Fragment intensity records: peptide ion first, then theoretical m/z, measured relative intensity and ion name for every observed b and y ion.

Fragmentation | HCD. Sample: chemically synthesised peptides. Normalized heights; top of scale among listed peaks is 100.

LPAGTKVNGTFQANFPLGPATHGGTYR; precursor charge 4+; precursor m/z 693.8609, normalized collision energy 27
175.12 | 8 y1
211.14 | 11 b2
282.18 | 1 b3
338.18 | 1 y2
339.20 | 2 b4
345.67 | 1 y6 2+
396.19 | 3 y7 2+
409.55 | 10 y12 3+
440.25 | 1 b5
458.57 | 3 y13 3+
480.24 | 10 y9 2+
496.25 | 3 y4
508.75 | 30 y10 2+
543.80 | 2 b11 2+
553.27 | 8 y5
565.29 | 10 y11 2+
568.35 | 1 b6
607.83 | 5 b12 2+
613.82 | 100 y12 2+
643.35 | 5 b13 2+
664.66 | 1 y19 3+
667.41 | 1 b7
687.35 | 22 y13 2+
690.33 | 8 y6
700.37 | 8 b14 2+
744.37 | 14 y14 2+
773.90 | 8 b15 2+
778.40 | 10 y22 3+
778.74 | 6 b24 3+
779.89 | 17 y15 2+
791.38 | 5 y7
843.92 | 3 y16 2+
854.77 | 9 y25 3+
862.42 | 2 y8
887.12 | 4 y26 3+
917.46 | 3 y17 2+
939.53 | 3 b10
959.47 | 9 y9
991.53 | 2 b20 2+
996.49 | 1 y19 2+
1016.49 | 12 y10
1086.59 | 3 b11
1129.57 | 5 y11
1167.09 | 2 y22 2+
1226.63 | 9 y12

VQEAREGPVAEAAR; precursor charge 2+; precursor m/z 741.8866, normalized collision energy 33
175.12 | 45 y1
228.13 | 31 b2
246.16 | 5 y2
317.19 | 42 y3
357.18 | 13 b3
446.24 | 7 y4
483.75 | 7 b9 2+
517.27 | 8 y5
519.27 | 8 b10 2+
563.80 | 100 y11 2+
583.79 | 9 b11 2+
584.32 | 16 b5
770.42 | 45 y8
899.46 | 29 y9
966.50 | 10 b9
1037.54 | 14 b10
1166.58 | 40 b11
1237.62 | 8 b12
1308.65 | 24 b13

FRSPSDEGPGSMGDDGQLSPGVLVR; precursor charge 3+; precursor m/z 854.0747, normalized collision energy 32
175.12 | 14 y1
274.19 | 5 y2
304.18 | 9 b2
320.71 | 22 y6 2+
364.23 | 3 y7 2+
387.27 | 19 y3
391.21 | 7 b3
486.34 | 3 y4
487.22 | 3 b9 2+
515.73 | 4 b10 2+
543.36 | 13 y5
559.25 | 8 b11 2+
575.29 | 6 b5
640.41 | 100 y6
653.28 | 1 b13 2+
690.32 | 32 b6
710.79 | 2 b14 2+
727.45 | 98 y7
768.31 | 3 b15 2+
796.82 | 6 b16 2+
819.36 | 26 b7
840.53 | 60 y8
842.92 | 5 y17 2+
860.85 | 6 b17 2+
871.43 | 2 y18 2+
876.38 | 35 b8
917.39 | 3 b18 2+
968.59 | 10 y9
973.44 | 1 b9
1025.61 | 19 y10
1030.46 | 11 b10
1087.48 | 1 b22 2+
1117.49 | 14 b11
1140.64 | 10 y11
1248.53 | 9 b12
1255.66 | 6 y12
1305.55 | 3 b13
1312.69 | 18 y13
1420.58 | 5 b14
1443.73 | 5 y14
1530.76 | 1 y15
1535.61 | 3 b15
1587.78 | 2 y16
1592.63 | 4 b16
1720.69 | 2 b17
1920.80 | 1 b19

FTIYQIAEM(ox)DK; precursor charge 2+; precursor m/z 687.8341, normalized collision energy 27
147.11 | 4 y1
249.12 | 55 b2
262.14 | 6 y2
362.21 | 14 b3
409.18 | 16 y3
425.70 | 3 y7 2+
507.23 | 11 y8 2+
525.27 | 8 b4
538.22 | 25 y4
563.78 | 9 y9 2+
609.25 | 71 y5
614.30 | 2 y10 2+
653.33 | 9 b5
722.34 | 64 y6
766.41 | 4 b6
837.45 | 2 b7
850.40 | 55 y7
1013.46 | 100 y8
1126.54 | 39 y9
1227.59 | 7 y10

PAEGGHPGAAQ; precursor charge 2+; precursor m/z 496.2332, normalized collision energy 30
147.08 | 57 y1
169.10 | 53 b2
218.11 | 26 y2
387.68 | 45 b9 2+
423.20 | 39 b10 2+
443.22 | 100 y5
549.24 | 67 b6
694.33 | 46 y8
823.37 | 67 y9
845.39 | 21 b10
894.41 | 79 y10

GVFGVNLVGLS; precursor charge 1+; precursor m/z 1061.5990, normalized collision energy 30
157.10 | 8 b2
304.17 | 40 b3
361.19 | 74 b4
375.22 | 16 y4
460.26 | 49 b5
574.30 | 21 b6
687.38 | 100 b7
758.44 | 10 y8
786.45 | 33 b8
843.47 | 16 b9
956.56 | 8 b10

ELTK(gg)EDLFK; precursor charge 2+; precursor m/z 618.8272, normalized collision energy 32
147.11 | 58 y1
243.13 | 22 b2
294.18 | 56 y2
326.17 | 16 y5 2+
407.27 | 34 y3
447.24 | 13 y6 2+
497.76 | 65 y7 2+
522.29 | 43 y4
554.31 | 13 y8 2+
586.32 | 2 b4
651.33 | 95 y5
715.36 | 2 b5
830.39 | 6 b6
893.47 | 53 y6
943.47 | 3 b7
994.52 | 100 y7
1090.54 | 2 b8
1107.60 | 3 y8

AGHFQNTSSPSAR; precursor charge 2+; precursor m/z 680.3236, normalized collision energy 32
175.12 | 12 y1
266.12 | 100 b3
413.19 | 26 b4
430.24 | 17 y4
517.27 | 11 y5
541.25 | 17 b5
604.30 | 20 y6
616.29 | 60 y11 2+
644.81 | 10 y12 2+
655.29 | 5 b6
705.35 | 19 y7
756.34 | 5 b7
819.40 | 52 y8
947.45 | 80 y9
1094.52 | 83 y10

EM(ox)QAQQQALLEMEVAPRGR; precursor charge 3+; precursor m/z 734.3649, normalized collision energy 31
175.12 | 19 y1
232.14 | 5 y2
277.09 | 14 b2
328.20 | 5 y6 2+
405.14 | 7 b3
458.25 | 14 y8 2+
522.77 | 17 y9 2+
579.31 | 24 y10 2+
635.85 | 29 y11 2+
671.37 | 69 y12 2+
735.40 | 60 y13 2+
799.43 | 88 y14 2+
863.46 | 100 y15 2+
898.98 | 86 y16 2+
915.48 | 10 y8
963.00 | 69 y17 2+
985.48 | 5 b17 2+
1044.53 | 7 y9
1157.61 | 5 y10

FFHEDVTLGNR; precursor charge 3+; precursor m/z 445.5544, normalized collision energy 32
175.12 | 15 y1
230.14 | 6 y4 2+
289.16 | 5 y2
338.64 | 10 b5 2+
346.18 | 100 y3
432.20 | 15 b3
438.70 | 2 b7 2+
459.27 | 67 y4
520.76 | 2 y9 2+
560.32 | 27 y5
561.25 | 6 b4
659.38 | 1 y6
676.27 | 33 b5
774.41 | 1 y7
775.34 | 15 b6
876.39 | 4 b7
903.45 | 2 y8